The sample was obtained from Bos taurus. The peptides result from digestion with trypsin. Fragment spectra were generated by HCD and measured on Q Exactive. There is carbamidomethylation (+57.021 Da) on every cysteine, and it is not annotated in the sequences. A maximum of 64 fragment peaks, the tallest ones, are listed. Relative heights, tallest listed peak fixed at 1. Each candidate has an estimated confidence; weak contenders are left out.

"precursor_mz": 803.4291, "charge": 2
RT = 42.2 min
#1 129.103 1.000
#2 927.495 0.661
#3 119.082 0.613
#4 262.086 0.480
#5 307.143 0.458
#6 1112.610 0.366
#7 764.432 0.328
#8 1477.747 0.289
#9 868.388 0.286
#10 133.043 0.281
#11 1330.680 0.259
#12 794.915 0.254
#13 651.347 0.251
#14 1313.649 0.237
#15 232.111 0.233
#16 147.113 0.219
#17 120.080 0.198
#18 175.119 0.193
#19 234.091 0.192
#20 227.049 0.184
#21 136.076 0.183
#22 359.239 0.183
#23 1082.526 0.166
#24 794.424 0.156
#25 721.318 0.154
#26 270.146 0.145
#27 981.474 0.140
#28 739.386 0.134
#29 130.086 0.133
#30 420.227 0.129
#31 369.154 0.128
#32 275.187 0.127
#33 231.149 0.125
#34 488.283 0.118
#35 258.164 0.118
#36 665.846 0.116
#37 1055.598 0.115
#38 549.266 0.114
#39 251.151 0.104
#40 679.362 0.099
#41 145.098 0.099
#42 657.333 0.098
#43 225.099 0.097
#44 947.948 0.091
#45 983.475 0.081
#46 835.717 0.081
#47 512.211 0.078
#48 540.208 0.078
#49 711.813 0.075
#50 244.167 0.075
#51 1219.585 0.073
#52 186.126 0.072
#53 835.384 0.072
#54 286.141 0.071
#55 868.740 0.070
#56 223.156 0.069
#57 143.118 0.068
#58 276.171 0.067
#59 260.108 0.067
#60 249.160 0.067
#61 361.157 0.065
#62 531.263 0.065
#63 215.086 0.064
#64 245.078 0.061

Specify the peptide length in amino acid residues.
A total of 12 residues.

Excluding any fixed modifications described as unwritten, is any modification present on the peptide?
Yes - dioxidation on W3.

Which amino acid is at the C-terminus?
That is arginine (R).

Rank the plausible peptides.
  KFW[Dioxidation]GKYLYEIAR [90%]

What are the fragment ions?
{"175.119": "y1", "359.239": "y3", "488.283": "y4", "651.347": "y5", "764.432": "y6", "927.495": "y7", "1055.598": "y8", "1112.610": "y9", "1330.680": "y10", "665.846": "y10++", "1477.747": "y11", "739.386": "y11++", "276.171": "b2", "679.362": "b5", "1313.649": "y10-NH3", "657.333": "y10-NH3++", "258.164": "b2-H2O", "794.424": "precursor-H2O++", "794.915": "precursor-NH3++", "120.080": "F immonium", "136.076": "Y immonium"}

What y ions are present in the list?
y1, y3, y4, y5, y6, y7, y8, y9, y10 and y11.

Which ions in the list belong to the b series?
b2 and b5.

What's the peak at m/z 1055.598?
Ion: y8. m/z: 1055.598. Corresponds to the last 8 residues (KYLYEIAR), charge 1+.